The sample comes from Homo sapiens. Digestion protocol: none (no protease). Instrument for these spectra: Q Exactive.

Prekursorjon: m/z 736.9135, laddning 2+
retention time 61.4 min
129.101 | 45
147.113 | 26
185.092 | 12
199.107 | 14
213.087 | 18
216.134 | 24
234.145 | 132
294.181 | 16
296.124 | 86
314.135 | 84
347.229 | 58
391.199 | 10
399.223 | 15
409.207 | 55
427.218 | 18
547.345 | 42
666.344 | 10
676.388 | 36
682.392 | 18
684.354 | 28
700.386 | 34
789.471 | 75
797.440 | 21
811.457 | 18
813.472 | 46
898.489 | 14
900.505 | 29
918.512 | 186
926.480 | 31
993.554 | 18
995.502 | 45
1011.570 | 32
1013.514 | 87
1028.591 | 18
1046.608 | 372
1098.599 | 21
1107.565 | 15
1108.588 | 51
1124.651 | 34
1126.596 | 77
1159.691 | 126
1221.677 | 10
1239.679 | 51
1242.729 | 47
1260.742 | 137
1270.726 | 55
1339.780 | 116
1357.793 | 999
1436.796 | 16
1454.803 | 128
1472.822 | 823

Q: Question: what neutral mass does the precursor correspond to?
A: Mass (neutral) 1471.812 Da, computed as (m/z − 1.00728) × 2.

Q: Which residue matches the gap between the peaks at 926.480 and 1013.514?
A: The interval measures 87.034 and matches serine (S), residue mass 87.032.

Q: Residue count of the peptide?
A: 13 residues in total.

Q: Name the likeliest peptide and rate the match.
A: DPTIKELESIISK
Confidence in the match: 0.99
Could also be: none

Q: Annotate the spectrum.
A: y1 (147.11); y2 (234.15); y3 (347.23); y5 (547.35); y6 (676.39); y7 (789.47); y8 (918.51); y9 (1046.61); y10 (1159.69); y11 (1260.74); y12 (1357.79); b2 (213.09); b3 (314.14); b4 (427.22); b6 (684.35); b7 (797.44); b7++ (399.22); b8 (926.48); b9 (1013.51); b10 (1126.60); b11 (1239.68); y1-H2O (129.10); y2-H2O (216.13); y8-H2O (900.51); y9-H2O (1028.59); y11-H2O (1242.73); y12-H2O (1339.78); b3-H2O (296.12); b4-H2O (409.21); b6-H2O (666.34); b9-H2O (995.50); b10-H2O (1108.59); b11-H2O (1221.68); a2 (185.09); a8 (898.49); a10 (1098.60); precursor (1472.82); int. PT (199.11)

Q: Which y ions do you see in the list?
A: y1, y2, y3, y5, y6, y7, y8, y9, y10, y11 and y12.